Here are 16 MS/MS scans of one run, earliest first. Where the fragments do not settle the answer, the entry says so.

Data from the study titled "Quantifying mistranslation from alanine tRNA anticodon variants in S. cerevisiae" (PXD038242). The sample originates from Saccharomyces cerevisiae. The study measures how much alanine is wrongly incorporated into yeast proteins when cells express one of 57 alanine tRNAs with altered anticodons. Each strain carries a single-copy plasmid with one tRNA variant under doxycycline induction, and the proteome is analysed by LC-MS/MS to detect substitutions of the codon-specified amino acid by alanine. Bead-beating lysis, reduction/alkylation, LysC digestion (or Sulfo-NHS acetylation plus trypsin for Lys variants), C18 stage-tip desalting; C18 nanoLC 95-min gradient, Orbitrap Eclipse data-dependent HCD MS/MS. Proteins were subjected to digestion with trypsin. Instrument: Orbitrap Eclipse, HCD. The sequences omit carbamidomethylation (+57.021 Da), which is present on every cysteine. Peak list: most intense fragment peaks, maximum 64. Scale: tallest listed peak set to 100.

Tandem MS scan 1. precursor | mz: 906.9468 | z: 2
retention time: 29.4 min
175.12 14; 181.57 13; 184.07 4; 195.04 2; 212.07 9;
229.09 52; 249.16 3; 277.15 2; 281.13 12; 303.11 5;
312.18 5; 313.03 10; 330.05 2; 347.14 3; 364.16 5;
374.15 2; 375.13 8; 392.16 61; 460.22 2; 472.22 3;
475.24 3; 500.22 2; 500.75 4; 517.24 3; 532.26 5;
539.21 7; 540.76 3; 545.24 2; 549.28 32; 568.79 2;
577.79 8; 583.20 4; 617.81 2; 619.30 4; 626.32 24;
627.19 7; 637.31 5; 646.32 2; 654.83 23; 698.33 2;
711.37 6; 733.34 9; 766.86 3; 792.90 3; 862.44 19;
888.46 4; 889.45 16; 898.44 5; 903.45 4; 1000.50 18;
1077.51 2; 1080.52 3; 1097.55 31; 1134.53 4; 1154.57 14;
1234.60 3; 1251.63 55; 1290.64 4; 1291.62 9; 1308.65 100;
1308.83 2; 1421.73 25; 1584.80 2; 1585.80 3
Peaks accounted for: 175.12 (y1) | 312.18 (y2) | 475.24 (y3) | 532.26 (y4) | 619.30 (y5) | 733.34 (y6) | 903.45 (y7) | 1000.50 (y8) | 500.75 (y8 2+) | 1097.55 (y9) | 549.28 (y9 2+) | 1154.57 (y10) | 577.79 (y10 2+) | 1251.63 (y11) | 626.32 (y11 2+) | 1308.65 (y12) | 654.83 (y12 2+) | 1421.73 (y13) | 711.37 (y13 2+) | 1584.80 (y14) | 792.90 (y14 2+) | 229.09 (b2) | 392.16 (b3) | 1080.52 (y9-NH3) | 540.76 (y9-NH3 2+) | 568.79 (y10-H2O 2+) | 1234.60 (y11-NH3) | 617.81 (y11-NH3 2+) | 1290.64 (y12-H2O) | 1291.62 (y12-NH3) | 646.32 (y12-NH3 2+) | 212.07 (b2-NH3) | 374.15 (b3-H2O) | 375.13 (b3-NH3) | 545.24 (b5-NH3) | 698.33 (b7-H2O) | 364.16 (a3) | 898.44 (parent-NH3 2+) | 249.16 (int(YI-CO)) | 277.15 (int(YI)) | 1585.80 (y14 isotope)
Rank 1: NNYIGPGPPK[Acetyl]NSGYHR (confident, 99%)
Chemical formula: C80H117N25O24
Calculated monoisotopic mass: 1811.8703 Da

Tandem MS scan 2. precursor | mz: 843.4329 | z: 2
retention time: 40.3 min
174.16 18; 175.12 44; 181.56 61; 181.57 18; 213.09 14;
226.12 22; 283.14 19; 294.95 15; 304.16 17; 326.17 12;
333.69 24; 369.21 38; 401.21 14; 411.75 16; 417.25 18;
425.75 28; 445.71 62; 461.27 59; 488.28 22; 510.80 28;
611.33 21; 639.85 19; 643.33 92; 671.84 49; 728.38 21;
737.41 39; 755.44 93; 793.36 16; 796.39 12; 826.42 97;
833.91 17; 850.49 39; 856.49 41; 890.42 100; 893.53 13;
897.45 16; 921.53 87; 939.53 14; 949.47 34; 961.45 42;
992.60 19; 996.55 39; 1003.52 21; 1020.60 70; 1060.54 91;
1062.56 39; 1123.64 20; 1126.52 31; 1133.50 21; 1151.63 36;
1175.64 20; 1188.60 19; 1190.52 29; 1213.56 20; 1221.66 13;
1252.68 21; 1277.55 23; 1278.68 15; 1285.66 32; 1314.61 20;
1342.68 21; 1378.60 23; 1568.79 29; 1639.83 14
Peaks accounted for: 175.12 (y1) | 304.16 (y2) | 417.25 (y3) | 488.28 (y4) | 755.44 (y6) | 856.49 (y7) | 1003.52 (y8) | 1060.54 (y9) | 1188.60 (y10) | 1285.66 (y11) | 643.33 (y11 2+) | 1342.68 (y12) | 671.84 (y12 2+) | 728.38 (y13 2+) | 939.53 (y8-CH4SO) | 996.55 (y9-CH4SO) | 1221.66 (y11-CH4SO) | 611.33 (y11-CH4SO 2+) | 1278.68 (y12-CH4SO) | 639.85 (y12-CH4SO 2+) | 213.09 (b2-H2O) | 326.17 (b3-H2O) | 283.14 (int(GPQ))
Rank 1: ETLGPQGM[Oxidation]TPK[Acetyl]ALER (confident, 99%)
Chemical formula: C71H120N20O25S
Calculated monoisotopic mass: 1684.8454 Da

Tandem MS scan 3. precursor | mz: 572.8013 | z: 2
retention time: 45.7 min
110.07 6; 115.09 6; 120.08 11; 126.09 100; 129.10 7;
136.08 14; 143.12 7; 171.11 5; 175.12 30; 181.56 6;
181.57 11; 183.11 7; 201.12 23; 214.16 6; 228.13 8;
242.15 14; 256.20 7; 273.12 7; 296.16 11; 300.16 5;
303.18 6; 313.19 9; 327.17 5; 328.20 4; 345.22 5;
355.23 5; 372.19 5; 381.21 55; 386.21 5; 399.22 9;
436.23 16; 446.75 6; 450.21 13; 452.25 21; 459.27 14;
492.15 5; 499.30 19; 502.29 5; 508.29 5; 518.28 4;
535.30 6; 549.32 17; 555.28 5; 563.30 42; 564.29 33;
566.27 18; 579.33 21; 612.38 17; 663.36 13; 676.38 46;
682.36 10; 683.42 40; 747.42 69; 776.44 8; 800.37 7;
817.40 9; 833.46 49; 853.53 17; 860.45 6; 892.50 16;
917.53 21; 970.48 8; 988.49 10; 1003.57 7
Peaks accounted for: 175.12 (y1) | 345.22 (y2) | 579.33 (y4) | 988.49 (y7) | 566.27 (b4) | 800.37 (b6) | 970.48 (b7) | 328.20 (y2-NH3) | 564.29 (parent-NH3 2+) | 120.08 (F immonium) | 126.09 (K(ac)-NH3 immonium) | 143.12 (K(ac) immonium)
Rank 1: RFFDSFK[Acetyl]R (probable, 90%)
Chemical formula: C54H77N15O13
Calculated monoisotopic mass: 1143.5825 Da

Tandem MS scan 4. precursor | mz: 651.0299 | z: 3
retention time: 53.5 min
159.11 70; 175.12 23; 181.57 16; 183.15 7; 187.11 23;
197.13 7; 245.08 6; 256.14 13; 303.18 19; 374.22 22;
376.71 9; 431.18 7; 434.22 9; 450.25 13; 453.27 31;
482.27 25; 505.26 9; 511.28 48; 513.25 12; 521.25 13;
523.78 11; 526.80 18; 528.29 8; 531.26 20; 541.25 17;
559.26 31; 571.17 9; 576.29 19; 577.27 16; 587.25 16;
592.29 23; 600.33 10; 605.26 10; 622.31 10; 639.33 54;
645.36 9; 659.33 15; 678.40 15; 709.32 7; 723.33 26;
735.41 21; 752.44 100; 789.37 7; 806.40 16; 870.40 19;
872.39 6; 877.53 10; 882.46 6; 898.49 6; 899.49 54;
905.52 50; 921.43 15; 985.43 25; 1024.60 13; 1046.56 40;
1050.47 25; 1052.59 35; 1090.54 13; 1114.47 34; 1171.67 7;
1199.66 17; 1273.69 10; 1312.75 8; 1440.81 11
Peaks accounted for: 175.12 (y1) | 303.18 (y2) | 374.22 (y3) | 511.28 (y4) | 256.14 (y4 2+) | 639.33 (y5) | 376.71 (y6 2+) | 899.49 (y7) | 450.25 (y7 2+) | 1046.56 (y8) | 523.78 (y8 2+) | 1273.69 (y10) | 482.27 (b4) | 678.40 (b6) | 735.41 (b7) | 905.52 (b8) | 453.27 (b8 2+) | 1052.59 (b9) | 526.80 (b9 2+) | 1199.66 (b10) | 600.33 (b10 2+) | 1312.75 (b11) | 1440.81 (b12) | 622.31 (y5-NH3) | 882.46 (y7-NH3) | 877.53 (a8) | 1024.60 (a9) | 1171.67 (a10) | 645.36 (parent-NH3 3+) | 197.13 (int(PV))
Rank 1: RPVEPVGK[Acetyl]FFLQHAQR (confident, 99%)
Chemical formula: C90H139N27O22
Calculated monoisotopic mass: 1950.0588 Da

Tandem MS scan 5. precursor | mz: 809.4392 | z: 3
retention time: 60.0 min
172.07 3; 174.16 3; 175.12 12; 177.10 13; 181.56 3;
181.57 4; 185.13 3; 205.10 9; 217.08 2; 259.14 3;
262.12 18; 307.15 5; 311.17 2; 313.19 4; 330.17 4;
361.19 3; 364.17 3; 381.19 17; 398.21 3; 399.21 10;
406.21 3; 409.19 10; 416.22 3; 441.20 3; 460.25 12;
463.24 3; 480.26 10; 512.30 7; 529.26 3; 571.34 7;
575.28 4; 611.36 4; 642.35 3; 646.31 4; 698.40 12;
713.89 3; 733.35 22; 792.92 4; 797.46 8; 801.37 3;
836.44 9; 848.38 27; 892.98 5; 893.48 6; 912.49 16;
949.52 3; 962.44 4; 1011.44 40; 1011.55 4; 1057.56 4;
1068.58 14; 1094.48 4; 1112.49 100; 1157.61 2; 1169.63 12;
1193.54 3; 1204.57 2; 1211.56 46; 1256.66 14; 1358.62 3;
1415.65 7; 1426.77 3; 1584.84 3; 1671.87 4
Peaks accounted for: 175.12 (y1) | 399.21 (y3) | 512.30 (y4) | 611.36 (y5) | 698.40 (y6) | 797.46 (y7) | 912.49 (y8) | 1011.55 (y9) | 1068.58 (y10) | 1169.63 (y11) | 1256.66 (y12) | 1426.77 (y13) | 713.89 (y13 2+) | 1584.84 (y15) | 792.92 (y15 2+) | 1671.87 (y16) | 836.44 (y16 2+) | 892.98 (y17 2+) | 949.52 (y18 2+) | 1057.56 (y20 2+) | 185.13 (b2) | 313.19 (b3) | 529.26 (b5) | 642.35 (b6) | 330.17 (int(SEL)) | 893.48 (y17 2+ isotope)
Rank 1: IAQSELLSGTK[Acetyl]STGVDVSVISHR (confident, 99%)
Chemical formula: C103H176N30O37
Calculated monoisotopic mass: 2425.2813 Da

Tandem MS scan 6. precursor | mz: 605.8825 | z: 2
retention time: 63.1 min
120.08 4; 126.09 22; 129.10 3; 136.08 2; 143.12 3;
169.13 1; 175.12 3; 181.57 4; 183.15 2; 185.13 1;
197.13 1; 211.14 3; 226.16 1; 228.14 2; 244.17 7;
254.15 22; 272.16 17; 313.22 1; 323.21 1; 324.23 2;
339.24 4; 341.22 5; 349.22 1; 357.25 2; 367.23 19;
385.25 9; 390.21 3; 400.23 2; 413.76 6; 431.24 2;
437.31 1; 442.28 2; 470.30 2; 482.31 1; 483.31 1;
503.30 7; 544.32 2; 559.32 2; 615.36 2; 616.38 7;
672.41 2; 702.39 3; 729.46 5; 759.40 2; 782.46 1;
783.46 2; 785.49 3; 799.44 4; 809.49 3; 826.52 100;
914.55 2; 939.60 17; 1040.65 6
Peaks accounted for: 175.12 (y1) | 390.21 (y3) | 503.30 (y4) | 616.38 (y5) | 729.46 (y6) | 826.52 (y7) | 413.76 (y7 2+) | 939.60 (y8) | 470.30 (y8 2+) | 1040.65 (y9) | 272.16 (b2) | 385.25 (b3) | 809.49 (y7-NH3) | 254.15 (b2-H2O) | 367.23 (b3-H2O) | 143.12 (a1) | 244.17 (a2) | 357.25 (a3) | 183.15 (int(IP-CO)) | 211.14 (int(IP)) | 324.23 (int(IPL)) | 437.31 (int(IPLI)) | 126.09 (K(ac)-NH3 immonium)
Rank 1: K[Acetyl]TIPLILQSR (confident, 99%)
Chemical formula: C55H99N15O15
Calculated monoisotopic mass: 1209.7445 Da

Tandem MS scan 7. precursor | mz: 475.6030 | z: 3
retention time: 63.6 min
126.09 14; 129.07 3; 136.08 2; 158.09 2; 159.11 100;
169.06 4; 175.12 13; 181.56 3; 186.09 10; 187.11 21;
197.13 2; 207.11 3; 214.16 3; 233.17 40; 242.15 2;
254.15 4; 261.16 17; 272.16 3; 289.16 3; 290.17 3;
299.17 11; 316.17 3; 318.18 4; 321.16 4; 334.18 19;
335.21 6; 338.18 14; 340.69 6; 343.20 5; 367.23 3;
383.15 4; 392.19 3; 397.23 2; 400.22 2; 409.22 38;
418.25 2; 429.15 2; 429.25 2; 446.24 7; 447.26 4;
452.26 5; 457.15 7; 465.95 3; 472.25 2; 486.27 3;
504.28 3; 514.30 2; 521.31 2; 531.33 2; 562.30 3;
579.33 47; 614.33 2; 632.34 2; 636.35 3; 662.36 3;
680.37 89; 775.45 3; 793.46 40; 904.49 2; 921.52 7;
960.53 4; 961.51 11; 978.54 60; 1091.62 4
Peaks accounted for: 175.12 (y1) | 338.18 (y2) | 409.22 (y3) | 579.33 (y4) | 290.17 (y4 2+) | 680.37 (y5) | 340.69 (y5 2+) | 793.46 (y6) | 397.23 (y6 2+) | 921.52 (y7) | 978.54 (y8) | 1091.62 (y9) | 187.11 (b2) | 334.18 (b3) | 447.26 (b4) | 504.28 (b5) | 632.34 (b6) | 158.09 (y1-NH3) | 321.16 (y2-NH3) | 392.19 (y3-NH3) | 562.30 (y4-NH3) | 662.36 (y5-H2O) | 775.45 (y6-H2O) | 904.49 (y7-NH3) | 452.26 (y7-H2O 2+) | 960.53 (y8-H2O) | 961.51 (y8-NH3) | 316.17 (b3-H2O) | 429.25 (b4-H2O) | 486.27 (b5-H2O) | 614.33 (b6-H2O) | 159.11 (a2) | 186.09 (int(GQ)) | 214.16 (int(QI-CO)) | 233.17 (int(FL-CO)) | 242.15 (int(QI)) | 254.15 (int(TK[Acetyl]-H2O)) | 261.16 (int(FL)) | 272.16 (int(TK[Acetyl])) | 299.17 (int(LGQ)) | 318.18 (int(FLG)) | 343.20 (int(QIT)) | 400.22 (int(GQIT)) | 446.24 (int(FLGQ)) | 126.09 (K(ac)-NH3 immonium) | 136.08 (Y immonium)
Rank 1: SVFLGQITK[Acetyl]AYR (confident, 99%)
Chemical formula: C66H105N17O18
Calculated monoisotopic mass: 1423.7823 Da

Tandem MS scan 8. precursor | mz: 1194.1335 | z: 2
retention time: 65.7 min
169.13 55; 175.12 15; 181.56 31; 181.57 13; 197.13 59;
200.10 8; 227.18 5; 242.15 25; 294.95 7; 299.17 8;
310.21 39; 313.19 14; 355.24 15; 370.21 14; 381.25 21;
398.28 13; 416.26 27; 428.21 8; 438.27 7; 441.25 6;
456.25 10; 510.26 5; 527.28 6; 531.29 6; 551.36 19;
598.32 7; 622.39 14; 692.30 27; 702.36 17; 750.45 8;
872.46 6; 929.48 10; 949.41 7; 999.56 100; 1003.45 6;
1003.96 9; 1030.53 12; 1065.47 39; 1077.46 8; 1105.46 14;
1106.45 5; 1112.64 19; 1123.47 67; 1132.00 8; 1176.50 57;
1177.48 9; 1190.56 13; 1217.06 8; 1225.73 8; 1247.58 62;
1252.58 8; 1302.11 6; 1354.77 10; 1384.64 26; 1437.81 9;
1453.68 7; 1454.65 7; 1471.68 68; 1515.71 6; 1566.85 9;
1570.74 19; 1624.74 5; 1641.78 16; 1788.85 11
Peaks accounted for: 175.12 (y1) | 999.56 (y8) | 1112.64 (y9) | 1225.73 (y10) | 1354.77 (y11) | 872.46 (y14 2+) | 929.48 (y15 2+) | 227.18 (b2) | 1437.81 (y12-CH4SO) | 1566.85 (y13-CH4SO)
Rank 1: LIESSNLEM[Oxidation]EIIPNQK[Acetyl]TITR (probable, 90%)
Chemical formula: C102H175N27O36S
Calculated monoisotopic mass: 2386.2414 Da

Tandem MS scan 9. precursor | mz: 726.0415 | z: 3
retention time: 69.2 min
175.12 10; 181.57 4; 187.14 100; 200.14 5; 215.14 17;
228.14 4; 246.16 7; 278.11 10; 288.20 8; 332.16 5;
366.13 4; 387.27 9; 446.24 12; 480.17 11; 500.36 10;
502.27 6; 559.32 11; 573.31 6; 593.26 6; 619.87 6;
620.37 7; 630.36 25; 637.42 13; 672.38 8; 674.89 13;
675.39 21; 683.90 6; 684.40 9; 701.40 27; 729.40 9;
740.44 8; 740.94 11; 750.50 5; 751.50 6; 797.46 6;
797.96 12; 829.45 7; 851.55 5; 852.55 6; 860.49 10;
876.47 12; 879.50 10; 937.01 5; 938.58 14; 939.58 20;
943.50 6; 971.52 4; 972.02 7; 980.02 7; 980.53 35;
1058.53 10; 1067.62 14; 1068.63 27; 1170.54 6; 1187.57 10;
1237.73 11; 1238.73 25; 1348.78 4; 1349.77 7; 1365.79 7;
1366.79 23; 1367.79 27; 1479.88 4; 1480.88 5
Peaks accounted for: 175.12 (y1) | 246.16 (y2) | 446.24 (y4) | 559.32 (y5) | 630.36 (y6) | 701.40 (y7) | 829.45 (y8) | 943.50 (y9) | 1058.53 (y10) | 1187.57 (y11) | 332.16 (b3) | 502.27 (b4) | 573.31 (b5) | 672.38 (b6) | 729.40 (b7) | 876.47 (b8) | 1170.54 (y11-NH3) | 228.14 (int(AVG))
Rank 1: M[Oxidation]AIK[Acetyl]AVGFIEDNQAAIAEAR (confident, 99%)
Chemical formula: C94H154N26O31S
Calculated monoisotopic mass: 2175.0994 Da

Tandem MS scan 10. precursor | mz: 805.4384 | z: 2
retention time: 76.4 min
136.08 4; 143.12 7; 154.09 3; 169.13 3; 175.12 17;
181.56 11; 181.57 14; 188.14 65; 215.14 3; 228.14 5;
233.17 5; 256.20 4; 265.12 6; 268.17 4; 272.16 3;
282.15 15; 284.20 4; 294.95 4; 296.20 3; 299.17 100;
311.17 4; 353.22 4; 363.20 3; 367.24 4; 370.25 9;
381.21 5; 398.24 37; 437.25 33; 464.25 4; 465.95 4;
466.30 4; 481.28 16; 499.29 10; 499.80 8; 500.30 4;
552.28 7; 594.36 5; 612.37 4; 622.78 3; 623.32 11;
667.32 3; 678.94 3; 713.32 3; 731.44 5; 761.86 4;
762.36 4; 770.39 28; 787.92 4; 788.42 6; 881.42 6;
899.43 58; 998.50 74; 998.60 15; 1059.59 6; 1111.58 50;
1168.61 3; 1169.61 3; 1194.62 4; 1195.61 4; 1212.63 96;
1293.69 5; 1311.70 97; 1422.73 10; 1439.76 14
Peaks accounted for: 175.12 (y1) | 437.25 (y3) | 552.28 (y4) | 623.32 (y5) | 770.39 (y6) | 899.43 (y7) | 998.50 (y8) | 1111.58 (y9) | 1212.63 (y10) | 1311.70 (y11) | 1439.76 (y12) | 299.17 (b2) | 398.24 (b3) | 499.29 (b4) | 612.37 (b5) | 881.42 (y7-H2O) | 1194.62 (y10-H2O) | 1195.61 (y10-NH3) | 1293.69 (y11-H2O) | 1422.73 (y12-NH3) | 282.15 (b2-NH3) | 381.21 (b3-NH3) | 481.28 (b4-H2O) | 594.36 (b5-H2O) | 143.12 (a1) | 370.25 (a3) | 215.14 (int(TL)) | 228.14 (int(QV)) | 136.08 (Y immonium)
Rank 1: K[Acetyl]QVTLVEFADYVR (confident, 99%)
Chemical formula: C74H116N18O22
Calculated monoisotopic mass: 1608.8512 Da

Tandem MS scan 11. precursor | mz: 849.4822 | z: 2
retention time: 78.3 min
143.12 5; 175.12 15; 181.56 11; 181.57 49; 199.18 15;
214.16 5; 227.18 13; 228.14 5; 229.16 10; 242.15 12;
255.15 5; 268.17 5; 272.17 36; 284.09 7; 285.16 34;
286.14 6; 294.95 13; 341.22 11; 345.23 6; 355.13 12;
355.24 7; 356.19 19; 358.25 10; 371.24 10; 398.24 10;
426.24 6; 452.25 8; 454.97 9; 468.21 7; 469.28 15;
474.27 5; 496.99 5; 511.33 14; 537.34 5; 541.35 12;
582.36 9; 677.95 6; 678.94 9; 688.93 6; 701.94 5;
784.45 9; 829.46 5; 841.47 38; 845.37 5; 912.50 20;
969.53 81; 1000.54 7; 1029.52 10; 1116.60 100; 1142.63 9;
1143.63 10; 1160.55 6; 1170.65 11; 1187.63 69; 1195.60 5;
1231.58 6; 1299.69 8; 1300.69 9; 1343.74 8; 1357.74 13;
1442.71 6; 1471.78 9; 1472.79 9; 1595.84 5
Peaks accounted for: 175.12 (y1) | 272.17 (y2) | 371.24 (y3) | 541.35 (y5) | 784.45 (y7) | 841.47 (y8) | 912.50 (y9) | 969.53 (y10) | 1116.60 (y11) | 1187.63 (y12) | 1357.74 (y13) | 1471.78 (y14) | 227.18 (b2) | 341.22 (b3) | 511.33 (b4) | 582.36 (b5) | 255.15 (y2-NH3) | 199.18 (a2) | 214.16 (int(K[Acetyl]A-CO)) | 228.14 (int(LN)) | 242.15 (int(K[Acetyl]A)) | 285.16 (int(NK[Acetyl])) | 356.19 (int(NK[Acetyl]A)) | 398.24 (int(LNK[Acetyl])) | 469.28 (int(LNK[Acetyl]A)) | 143.12 (K(ac) immonium) | 1472.79 (y14 isotope)
Rank 1: ILNK[Acetyl]AFGAGGWGLVPR (confident, 99%)
Chemical formula: C80H124N22O19
Calculated monoisotopic mass: 1696.9413 Da

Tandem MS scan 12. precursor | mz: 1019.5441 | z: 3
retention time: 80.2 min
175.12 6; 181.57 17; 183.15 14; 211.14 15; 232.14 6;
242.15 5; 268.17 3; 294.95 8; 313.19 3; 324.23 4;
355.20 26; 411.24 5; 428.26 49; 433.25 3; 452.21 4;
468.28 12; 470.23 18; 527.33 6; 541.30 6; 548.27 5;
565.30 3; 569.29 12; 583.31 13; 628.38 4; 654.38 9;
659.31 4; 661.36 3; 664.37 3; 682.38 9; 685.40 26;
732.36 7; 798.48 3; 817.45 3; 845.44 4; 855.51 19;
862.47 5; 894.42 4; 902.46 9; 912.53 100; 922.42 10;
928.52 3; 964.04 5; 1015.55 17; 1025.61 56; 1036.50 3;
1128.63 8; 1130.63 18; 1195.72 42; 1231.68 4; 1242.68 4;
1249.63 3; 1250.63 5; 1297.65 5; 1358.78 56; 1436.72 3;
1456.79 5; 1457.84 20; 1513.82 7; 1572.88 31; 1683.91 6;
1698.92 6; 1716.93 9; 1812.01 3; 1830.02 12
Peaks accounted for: 175.12 (y1) | 1130.63 (y10) | 1231.68 (y11) | 1456.79 (y13) | 1513.82 (y14) | 922.42 (b8) | 894.42 (a8)
Rank 1: NNLHAEGWPK[Acetyl]LQLGPQTPAFNTAILQR (possible, 60%) or something else (possible, 40%)

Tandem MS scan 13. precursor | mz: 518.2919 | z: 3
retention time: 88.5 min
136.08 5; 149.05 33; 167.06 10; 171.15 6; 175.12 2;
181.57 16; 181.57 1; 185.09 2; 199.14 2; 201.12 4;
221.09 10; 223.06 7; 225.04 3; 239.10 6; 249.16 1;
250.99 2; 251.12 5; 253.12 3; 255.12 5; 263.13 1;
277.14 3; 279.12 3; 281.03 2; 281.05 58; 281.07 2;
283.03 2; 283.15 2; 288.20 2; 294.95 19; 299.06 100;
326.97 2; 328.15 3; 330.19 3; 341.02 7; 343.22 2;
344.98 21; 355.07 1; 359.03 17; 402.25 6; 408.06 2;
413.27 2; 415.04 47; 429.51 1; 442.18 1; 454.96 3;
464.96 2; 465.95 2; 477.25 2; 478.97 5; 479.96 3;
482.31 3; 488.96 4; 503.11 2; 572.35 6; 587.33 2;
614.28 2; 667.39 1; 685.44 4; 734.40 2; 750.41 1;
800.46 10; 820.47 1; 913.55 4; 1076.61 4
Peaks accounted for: 175.12 (y1) | 288.20 (y2) | 402.25 (y3) | 572.35 (y4) | 685.44 (y5) | 343.22 (y5 2+) | 800.46 (y6) | 913.55 (y7) | 1076.61 (y8) | 199.14 (b2) | 330.19 (b3) | 477.25 (b4) | 171.15 (a2) | 136.08 (Y immonium)
Rank 1: VVMFYLDLK[Acetyl]NIR (probable, 90%)
Chemical formula: C73H117N17O18S
Calculated monoisotopic mass: 1551.8483 Da

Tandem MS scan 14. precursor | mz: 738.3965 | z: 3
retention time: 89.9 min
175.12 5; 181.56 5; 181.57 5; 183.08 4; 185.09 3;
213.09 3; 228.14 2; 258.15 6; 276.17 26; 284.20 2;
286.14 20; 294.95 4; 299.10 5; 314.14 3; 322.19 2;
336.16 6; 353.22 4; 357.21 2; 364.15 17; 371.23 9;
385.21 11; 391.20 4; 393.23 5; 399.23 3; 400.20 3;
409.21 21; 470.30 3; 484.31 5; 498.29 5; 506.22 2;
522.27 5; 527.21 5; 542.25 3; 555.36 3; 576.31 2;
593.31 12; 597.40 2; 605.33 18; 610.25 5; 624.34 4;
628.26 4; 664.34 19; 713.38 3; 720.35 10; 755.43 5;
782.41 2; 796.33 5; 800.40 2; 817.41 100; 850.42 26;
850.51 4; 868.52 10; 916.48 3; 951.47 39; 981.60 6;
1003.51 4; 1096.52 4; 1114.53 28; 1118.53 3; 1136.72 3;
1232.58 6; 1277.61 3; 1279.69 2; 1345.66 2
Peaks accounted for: 175.12 (y1) | 276.17 (y2) | 391.20 (y3) | 605.33 (y5) | 720.35 (y6) | 817.41 (y7) | 409.21 (y7 2+) | 916.48 (y8) | 1003.51 (y9) | 1118.53 (y10) | 1232.58 (y11) | 1345.66 (y12) | 286.14 (b3) | 385.21 (b4) | 498.29 (b5) | 755.43 (b7) | 868.52 (b8) | 981.60 (b9) | 400.20 (y7-H2O 2+) | 850.51 (b8-H2O) | 1279.69 (b12-H2O) | 258.15 (a3) | 357.21 (a4) | 470.30 (a5) | 185.09 (int(PD-CO)) | 213.09 (int(PD)) | 228.14 (int(IN)) | 284.20 (int(K[Acetyl]L)) | 314.14 (int(PDT)) | 353.22 (int(LSK[Acetyl]-H2O)) | 371.23 (int(LSK[Acetyl])) | 484.31 (int(LSK[Acetyl]L)) | 542.25 (int(PDTID))
Rank 1: DGLVLSK[Acetyl]LINDSVPDTIDTR (confident, 99%)
Chemical formula: C95H161N25O35
Calculated monoisotopic mass: 2212.1587 Da

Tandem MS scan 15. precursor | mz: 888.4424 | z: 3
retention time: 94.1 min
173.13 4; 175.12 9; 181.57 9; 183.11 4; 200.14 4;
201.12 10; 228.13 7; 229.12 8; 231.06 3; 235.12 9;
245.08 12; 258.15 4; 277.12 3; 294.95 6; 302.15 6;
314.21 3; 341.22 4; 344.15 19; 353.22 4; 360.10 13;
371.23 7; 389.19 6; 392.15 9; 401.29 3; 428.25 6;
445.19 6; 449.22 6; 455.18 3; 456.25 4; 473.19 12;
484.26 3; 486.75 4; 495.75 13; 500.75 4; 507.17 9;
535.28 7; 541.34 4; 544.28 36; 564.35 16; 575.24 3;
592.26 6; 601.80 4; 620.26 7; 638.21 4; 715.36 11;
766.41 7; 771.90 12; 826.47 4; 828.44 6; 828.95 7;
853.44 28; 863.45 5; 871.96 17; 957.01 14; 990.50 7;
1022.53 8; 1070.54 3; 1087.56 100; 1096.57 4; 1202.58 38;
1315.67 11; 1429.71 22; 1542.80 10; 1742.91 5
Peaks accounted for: 175.12 (y1) | 401.29 (y3) | 564.35 (y4) | 766.41 (y6) | 853.44 (y7) | 990.50 (y8) | 495.75 (y8 2+) | 1087.56 (y9) | 544.28 (y9 2+) | 1202.58 (y10) | 601.80 (y10 2+) | 1315.67 (y11) | 1429.71 (y12) | 715.36 (y12 2+) | 1542.80 (y13) | 771.90 (y13 2+) | 828.44 (y14 2+) | 1742.91 (y15) | 871.96 (y15 2+) | 957.01 (y16 2+) | 1022.53 (y17 2+) | 229.12 (b2) | 344.15 (b3) | 473.19 (b4) | 620.26 (b5) | 486.75 (y8-H2O 2+) | 1070.54 (y9-NH3) | 535.28 (y9-H2O 2+) | 863.45 (y15-NH3 2+) | 455.18 (b4-H2O) | 201.12 (a2) | 445.19 (a4) | 592.26 (a5) | 200.14 (int(LN-CO)) | 228.13 (int(LN)) | 231.06 (int(DD)) | 235.12 (int(PH)) | 245.08 (int(DE)) | 258.15 (int(K[Acetyl]S)) | 277.12 (int(EF)) | 302.15 (int(MK[Acetyl])) | 314.21 (int(SLL)) | 341.22 (int(LLN)) | 353.22 (int(K[Acetyl]SL-H2O)) | 360.10 (int(DDE)) | 371.23 (int(K[Acetyl]SL)) | 389.19 (int(MK[Acetyl]S)) | 392.15 (int(DEF)) | 428.25 (int(SLLN)) | 449.22 (int(FMK[Acetyl])) | 456.25 (int(LNID)) | 507.17 (int(DDEF)) | 828.95 (y14 2+ isotope)
Rank 1: LDDEFMK[Acetyl]SLLNIDPHSSDYLIR (confident, 99%)
Chemical formula: C118H183N29O39S
Calculated monoisotopic mass: 2662.2949 Da

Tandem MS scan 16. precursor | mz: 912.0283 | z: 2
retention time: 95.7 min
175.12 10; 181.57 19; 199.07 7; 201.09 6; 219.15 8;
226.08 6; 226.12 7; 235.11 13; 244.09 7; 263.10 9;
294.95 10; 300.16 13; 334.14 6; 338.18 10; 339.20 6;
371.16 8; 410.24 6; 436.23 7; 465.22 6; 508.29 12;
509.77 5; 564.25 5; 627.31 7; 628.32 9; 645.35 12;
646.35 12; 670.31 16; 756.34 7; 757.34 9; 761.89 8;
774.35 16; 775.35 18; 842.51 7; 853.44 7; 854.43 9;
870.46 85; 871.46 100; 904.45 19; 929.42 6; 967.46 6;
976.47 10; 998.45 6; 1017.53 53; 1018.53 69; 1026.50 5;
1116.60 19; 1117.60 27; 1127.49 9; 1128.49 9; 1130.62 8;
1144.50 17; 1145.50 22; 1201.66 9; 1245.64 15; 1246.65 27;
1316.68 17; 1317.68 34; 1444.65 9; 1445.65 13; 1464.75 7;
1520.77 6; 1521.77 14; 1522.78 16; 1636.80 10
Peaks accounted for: 175.12 (y1) | 904.45 (y7) | 1017.53 (y8) | 1130.62 (y9) | 1201.66 (y10)
Rank 1: GLLPQLAIIPEFK[Acetyl]DAR (probable, 90%)
Chemical formula: C85H139N21O23
Calculated monoisotopic mass: 1822.0353 Da